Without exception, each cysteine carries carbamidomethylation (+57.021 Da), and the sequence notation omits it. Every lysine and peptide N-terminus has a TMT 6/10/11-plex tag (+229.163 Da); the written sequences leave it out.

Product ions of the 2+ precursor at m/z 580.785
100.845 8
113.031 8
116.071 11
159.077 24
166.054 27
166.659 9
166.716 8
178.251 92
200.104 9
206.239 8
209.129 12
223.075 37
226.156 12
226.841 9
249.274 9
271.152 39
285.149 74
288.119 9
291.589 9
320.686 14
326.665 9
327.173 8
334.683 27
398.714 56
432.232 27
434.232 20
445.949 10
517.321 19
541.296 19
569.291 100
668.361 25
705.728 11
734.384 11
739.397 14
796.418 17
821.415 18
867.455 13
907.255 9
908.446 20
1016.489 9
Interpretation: DSHVAGAAGM(+15.99) 99%
Mods: oxidation on M10
Molecular formula: C44[13C]4H78N13[15N]O17S
Explained intensity: 45%
From protein: 33 kDa chaperonin (hslO, B8FS68)
Peptide ends: one end was not made by the enzyme
Marked peaks: 159.077 = y2-CH4SO, 166.054 = y1, 200.104 = internal AGA, 223.075 = y2, 398.714 = b6 2+, 432.232 = b2, 434.232 = b7 2+, 541.296 = a3, 569.291 = b3, 668.361 = b4, 739.397 = b5, 796.418 = b6, 867.455 = b7

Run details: Sampled organism(s): Desulfitobacterium hafniense DCB-2. Recorded for this sample: strain: DCB-2; material: cells; extract: OFF-Gel peptide fraction; fraction: 03. The proteins were cleaved with trypsin. Recorded with HCD fragmentation (instrument: Orbitrap Fusion Lumos).